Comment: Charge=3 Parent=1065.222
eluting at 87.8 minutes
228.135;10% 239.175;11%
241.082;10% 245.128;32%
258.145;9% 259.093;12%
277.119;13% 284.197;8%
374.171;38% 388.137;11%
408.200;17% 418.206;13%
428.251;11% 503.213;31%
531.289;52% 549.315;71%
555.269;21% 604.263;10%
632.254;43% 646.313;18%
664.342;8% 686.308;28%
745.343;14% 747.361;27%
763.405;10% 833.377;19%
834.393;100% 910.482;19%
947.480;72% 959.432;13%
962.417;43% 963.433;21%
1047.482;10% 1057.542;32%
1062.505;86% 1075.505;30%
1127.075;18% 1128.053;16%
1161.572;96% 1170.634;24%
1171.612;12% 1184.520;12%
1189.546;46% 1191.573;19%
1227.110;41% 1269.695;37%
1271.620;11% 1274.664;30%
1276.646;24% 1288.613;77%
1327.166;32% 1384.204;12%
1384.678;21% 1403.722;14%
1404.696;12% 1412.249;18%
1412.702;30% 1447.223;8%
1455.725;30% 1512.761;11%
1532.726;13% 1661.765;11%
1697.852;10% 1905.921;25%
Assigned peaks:
y(4)	549.315
y(5) +D	664.342
y(6) +V	763.405
y(7) +F	910.482
y(8) +F	1057.542
y(9) +L	1170.634
y(10) +V	1269.695
y(12) +QD	1512.761
y(14) +QG	1697.852
y(18)^2	1127.075
y(19)^2 +E	1191.573
y(20)^2 +A	1227.110
y(21)^2 +V	1276.646
y(22)^2 +T	1327.166
y(25)^2 +SGL	1455.725
b(3) +VAL	284.197
b(5) +SG	428.251
y(24)-17^2	1403.722
y(25)-17^2	1447.223
int LSG	258.145
Shortlist:
#1 VALSGLTVAEHFRDQGQDVLFFVDNIFR 99%
Modifications: none | Formula: C146H221N39O42 | Calculated mass: 3192.6356 Da | Explained intensity: 26% | Bond coverage: 16 of 27

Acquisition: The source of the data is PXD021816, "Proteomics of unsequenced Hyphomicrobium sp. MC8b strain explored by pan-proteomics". The sample analysed here came from Hyphomicrobium sp. MC8b. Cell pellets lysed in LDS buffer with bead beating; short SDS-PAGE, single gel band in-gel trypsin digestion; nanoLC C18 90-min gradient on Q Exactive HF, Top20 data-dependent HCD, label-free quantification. The sample: strain: MC8b; material: cells; medium: mineral minimal medium; time: exponential phase; genome: PRJEB40967. The proteins were cleaved with trypsin. Recorded on Q Exactive HF.